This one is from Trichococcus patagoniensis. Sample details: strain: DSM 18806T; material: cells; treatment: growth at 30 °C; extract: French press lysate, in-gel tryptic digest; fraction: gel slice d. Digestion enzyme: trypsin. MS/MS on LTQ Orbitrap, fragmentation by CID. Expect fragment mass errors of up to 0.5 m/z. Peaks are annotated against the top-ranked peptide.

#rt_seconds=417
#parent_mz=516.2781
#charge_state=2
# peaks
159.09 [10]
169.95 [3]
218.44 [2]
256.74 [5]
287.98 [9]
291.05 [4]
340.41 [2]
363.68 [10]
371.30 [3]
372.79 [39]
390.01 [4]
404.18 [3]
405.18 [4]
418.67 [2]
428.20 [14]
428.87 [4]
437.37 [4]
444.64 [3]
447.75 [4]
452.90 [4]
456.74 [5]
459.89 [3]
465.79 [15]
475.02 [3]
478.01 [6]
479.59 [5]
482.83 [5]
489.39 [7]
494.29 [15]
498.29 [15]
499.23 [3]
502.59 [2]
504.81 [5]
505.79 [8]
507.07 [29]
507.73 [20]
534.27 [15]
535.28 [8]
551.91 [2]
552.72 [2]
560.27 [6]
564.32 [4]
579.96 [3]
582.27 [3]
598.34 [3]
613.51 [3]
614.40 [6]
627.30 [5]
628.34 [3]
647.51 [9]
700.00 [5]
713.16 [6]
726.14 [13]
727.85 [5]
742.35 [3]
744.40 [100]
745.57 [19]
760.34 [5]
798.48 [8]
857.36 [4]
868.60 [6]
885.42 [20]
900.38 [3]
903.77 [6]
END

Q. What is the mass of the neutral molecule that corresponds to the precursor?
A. 1030.542 Da, from (m/z − 1.00728) × 2.

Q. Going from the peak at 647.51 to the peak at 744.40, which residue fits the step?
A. The separation is 96.89, consistent with proline (P) at residue mass 97.05.

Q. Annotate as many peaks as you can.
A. y3 (291.05), y6 (647.51), y7 (744.40), y7^2 (372.79), y9^2 (465.79), b2 (159.09), b3 (287.98), b8 (798.48), b9 (885.42), y7-H2O^2 (363.68), y8-H2O^2 (428.20), prec-H2O^2 (507.07), y7 iso1 (745.57)

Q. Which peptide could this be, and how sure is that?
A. TGEPTRVGSK (99%)

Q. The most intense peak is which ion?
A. You are looking at y7 at m/z 744.40, which corresponds to the last 7 residues (PTRVGSK), charge 1+.

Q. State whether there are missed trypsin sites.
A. Yes, 1: after R6.

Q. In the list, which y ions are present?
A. y3, y6, y7 and y9.